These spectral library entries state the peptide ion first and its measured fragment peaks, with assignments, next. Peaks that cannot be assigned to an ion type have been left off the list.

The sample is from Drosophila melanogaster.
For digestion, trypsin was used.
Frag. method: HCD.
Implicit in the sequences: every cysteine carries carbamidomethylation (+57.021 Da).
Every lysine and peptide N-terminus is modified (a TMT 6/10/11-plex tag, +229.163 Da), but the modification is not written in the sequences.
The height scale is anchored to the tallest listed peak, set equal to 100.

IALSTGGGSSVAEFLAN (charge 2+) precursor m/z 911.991
120.081 75 F immonium
133.061 27 y1
157.134 8 AL-CO internal
159.113 6 SV-CO internal
171.113 12 VA internal
185.129 11 AL internal
187.072 11 y2-NH3
187.108 9 SV internal
201.087 36 AE internal
204.098 19 y2
230.171 21 whole tag
233.165 16 FL-CO internal
249.124 11 EF-CO internal
261.160 15 FL internal
277.119 13 EF internal
315.260 9 a1
343.255 24 b1
348.156 11 AEF internal
414.292 30 b2
527.377 52 b3
596.398 9 b4-H2O
614.409 42 b4
697.446 14 b5-H2O
715.457 36 b5
772.479 29 b6
829.501 29 b7
886.522 44 b8
945.560 7 a9
955.544 19 b9-H2O
973.555 36 b9
1032.591 10 a10
1042.576 100 b10-H2O
1060.586 63 b10
1131.661 11 a11
1141.646 13 b11-H2O
1159.655 24 b11
1230.692 20 b12
1359.735 30 b13
Probability correct: 99%

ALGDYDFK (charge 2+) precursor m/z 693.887
120.081 33 F immonium
136.076 23 Y immonium
230.170 100 whole tag
273.213 26 a1
301.208 41 b1
376.276 33 y1
386.297 7 a2
414.292 17 b2
471.314 5 b3
523.346 43 y2
586.341 35 b4
638.373 8 y3
749.404 4 b5
801.437 18 y4
864.432 42 b6
916.463 4 y5
973.486 11 y6
1011.501 6 b7
1086.566 10 y7
Probability correct: 99%

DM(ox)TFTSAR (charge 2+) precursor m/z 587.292
112.087 17 R-NH3 immonium
120.081 58 F immonium
157.109 7 y1-H2O
158.093 40 y1-NH3
159.076 9 SA internal
175.119 78 y1
221.129 8 TF-CO internal
229.130 15 y2-NH3
230.170 55 whole tag
231.113 7 TF-H2O internal
246.156 13 y2
249.124 8 TF internal
316.162 16 y3-NH3
317.202 100 a1
333.188 22 y3
345.197 41 b1
417.209 13 y4-NH3
428.235 17 b2-CH4SO
434.236 8 y4
492.232 6 b2
529.283 39 b3-CH4SO
555.294 20 precursor-CH4SO++
581.305 74 y5
593.281 7 b3
665.325 5 y6-NH3
676.351 21 b4-CH4SO
682.353 17 y6
765.389 46 y7-CH4SO
777.399 9 b5-CH4SO
864.429 7 b6-CH4SO
Probability correct: 99%

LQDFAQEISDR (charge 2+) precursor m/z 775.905
101.071 18 Q immonium
120.081 27 F immonium
158.092 15 y1-NH3
175.119 75 y1
230.170 100 whole tag
273.119 9 y2-NH3
315.259 19 a1
329.145 11 AQE internal
343.253 19 b1
347.171 9 FAQ internal
371.192 11 QEI internal
391.162 12 QDF internal
471.314 10 b2
490.263 12 y4
586.340 44 b3
733.408 12 b4
804.447 15 b5
965.470 17 y8
Probability correct: 99%